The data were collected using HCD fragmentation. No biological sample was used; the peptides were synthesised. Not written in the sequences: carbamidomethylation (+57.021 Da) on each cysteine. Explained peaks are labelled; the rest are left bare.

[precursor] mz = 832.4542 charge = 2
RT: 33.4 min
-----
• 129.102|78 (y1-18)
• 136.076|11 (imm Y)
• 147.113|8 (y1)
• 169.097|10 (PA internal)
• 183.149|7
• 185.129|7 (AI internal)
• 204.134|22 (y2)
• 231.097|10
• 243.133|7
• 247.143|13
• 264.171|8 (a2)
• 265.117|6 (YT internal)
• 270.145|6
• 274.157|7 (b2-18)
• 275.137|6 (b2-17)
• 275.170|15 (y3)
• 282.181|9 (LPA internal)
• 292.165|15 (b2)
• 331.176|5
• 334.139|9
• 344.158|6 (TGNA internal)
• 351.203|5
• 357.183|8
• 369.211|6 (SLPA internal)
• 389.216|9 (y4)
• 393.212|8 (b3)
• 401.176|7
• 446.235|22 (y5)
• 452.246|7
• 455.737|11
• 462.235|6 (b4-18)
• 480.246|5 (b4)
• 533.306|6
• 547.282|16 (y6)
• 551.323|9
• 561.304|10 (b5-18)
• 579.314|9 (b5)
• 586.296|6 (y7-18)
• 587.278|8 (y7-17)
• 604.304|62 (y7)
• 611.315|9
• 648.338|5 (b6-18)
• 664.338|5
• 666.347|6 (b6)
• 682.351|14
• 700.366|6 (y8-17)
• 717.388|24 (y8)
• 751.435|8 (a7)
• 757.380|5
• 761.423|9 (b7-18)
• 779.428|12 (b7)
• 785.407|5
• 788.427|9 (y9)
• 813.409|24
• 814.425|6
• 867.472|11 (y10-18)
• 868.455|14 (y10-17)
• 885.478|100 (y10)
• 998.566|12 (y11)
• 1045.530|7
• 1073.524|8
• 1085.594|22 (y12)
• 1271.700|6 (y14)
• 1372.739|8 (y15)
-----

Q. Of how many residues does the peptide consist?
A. 17 residues in total.

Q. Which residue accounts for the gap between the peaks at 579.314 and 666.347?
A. A residue mass of 87.032, that of serine (S), matches the observed gap of 87.033.

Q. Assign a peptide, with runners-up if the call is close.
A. KYTSVSLPAIGTGNAGK
Chance of being right: 99%
Not ruled out: none

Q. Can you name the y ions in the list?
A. y1, y2, y3, y4, y5, y6, y7, y8, y9, y10, y11, y12, y14 and y15.

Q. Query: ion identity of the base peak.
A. What appears at m/z 885.478 is y10, namely the last 10 residues (PAIGTGNAGK), charge 1+.

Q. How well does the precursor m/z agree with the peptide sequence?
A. Against the calculated m/z of 832.4543, the error is -0.1 ppm.